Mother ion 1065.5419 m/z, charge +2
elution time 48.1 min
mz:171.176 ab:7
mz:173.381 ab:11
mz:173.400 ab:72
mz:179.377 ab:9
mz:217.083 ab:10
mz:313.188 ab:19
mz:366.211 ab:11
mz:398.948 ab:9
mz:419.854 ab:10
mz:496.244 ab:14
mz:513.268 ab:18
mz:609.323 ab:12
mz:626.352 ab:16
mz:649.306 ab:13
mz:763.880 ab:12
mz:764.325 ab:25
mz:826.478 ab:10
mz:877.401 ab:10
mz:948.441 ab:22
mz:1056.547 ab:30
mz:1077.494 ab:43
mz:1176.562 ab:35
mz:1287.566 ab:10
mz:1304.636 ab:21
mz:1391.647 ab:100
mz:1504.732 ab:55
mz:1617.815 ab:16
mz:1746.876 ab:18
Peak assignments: 649.306 [y5]; 764.325 [y6]; 877.401 [y7]; 948.441 [y8]; 1077.494 [y9]; 1176.562 [y10]; 1304.636 [y11]; 1391.647 [y12]; 1504.732 [y13]; 1617.815 [y14]; 1746.876 [y15]; 313.188 [b3]; 513.268 [b5]; 626.352 [b6]; 826.478 [b8]; 366.211 [b4-H2O]; 496.244 [b5-NH3]; 609.323 [b6-NH3]; 1056.547 [p-H2O++]
Peptide call: QALAEIISQVEALDMDEVR (0.99)
Elemental formula: C90H152N24O33S
Monoisotopic mass: 2129.0674 Da
Mass error: +0.9 ppm
Explained intensity: 77%
Bond coverage: 12 of 18
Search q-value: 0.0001
Source protein: Thioredoxin (trxC, A0A0D8FYM1)
Location: 94-112
Organism: Ferrimicrobium acidiphilum
Precursor neutral mass: 2129.069 Da

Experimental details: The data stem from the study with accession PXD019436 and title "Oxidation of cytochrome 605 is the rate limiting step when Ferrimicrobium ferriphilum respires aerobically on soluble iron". Taxonomy: Ferrimicrobium acidiphilum DSM 19497. Sample details: run type: fraction series; strain: DSM 19497; material: cells; fraction: basic reverse phase fraction 10. The proteins underwent trypsin digestion. Note that the data were acquired on Orbitrap Fusion with HCD fragmentation.